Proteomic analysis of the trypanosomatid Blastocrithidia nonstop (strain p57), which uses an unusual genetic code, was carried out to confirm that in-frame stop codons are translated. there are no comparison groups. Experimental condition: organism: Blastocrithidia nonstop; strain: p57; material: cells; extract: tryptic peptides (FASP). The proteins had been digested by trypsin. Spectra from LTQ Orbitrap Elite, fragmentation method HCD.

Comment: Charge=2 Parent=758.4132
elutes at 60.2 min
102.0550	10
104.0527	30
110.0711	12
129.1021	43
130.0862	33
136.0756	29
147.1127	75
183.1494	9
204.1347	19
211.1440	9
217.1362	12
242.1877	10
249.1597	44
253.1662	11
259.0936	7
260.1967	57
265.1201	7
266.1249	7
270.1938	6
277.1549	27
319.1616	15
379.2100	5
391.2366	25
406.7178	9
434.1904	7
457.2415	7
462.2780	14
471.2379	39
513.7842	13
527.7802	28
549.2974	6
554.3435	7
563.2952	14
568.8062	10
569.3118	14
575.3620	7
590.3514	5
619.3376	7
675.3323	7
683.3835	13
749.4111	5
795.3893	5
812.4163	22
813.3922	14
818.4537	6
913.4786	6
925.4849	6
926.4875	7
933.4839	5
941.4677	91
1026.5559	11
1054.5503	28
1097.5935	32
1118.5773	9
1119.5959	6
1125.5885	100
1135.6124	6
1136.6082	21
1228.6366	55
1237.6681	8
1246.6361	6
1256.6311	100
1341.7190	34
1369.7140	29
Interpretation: LRQGVEEELAMLK - 99%
Elemental formula: C65H114N18O21S | Calculated monoisotopic mass: 1514.8127 Da | Mass error: -0.5 ppm | Matched intensity: 72% | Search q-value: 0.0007 | Neutral mass: 1514.812 Da | Residues the ladder does not order: L1-R2, G4-V5
Fragment matches: 1256.6311 b11, 1125.5885 b10, 941.4677 b8, 147.1127 y1, 260.1967 y2, 1228.6366 a11, 129.1021 y1-18, 471.2379 b8^2, 1341.7190 a12, 130.0862 y1-17, 1097.5935 a10, 104.0527 imm(M), 1369.7140 b12, 1054.5503 b9, 527.7802 b9^2, 391.2366 y3, 563.2952 b10^2, 462.2780 y4, 683.3835 b6, 1026.5559 a9, 253.1662 b2-17, 102.0550 imm(E), 242.1877 y2-18, 406.7178 b7^2, 1118.5773 y10, 554.3435 b5, 259.0936 int(EE), 575.3620 y5, 913.4786 a8, 1246.6361 y11, 270.1938 b2, 749.4111 precursor-18^2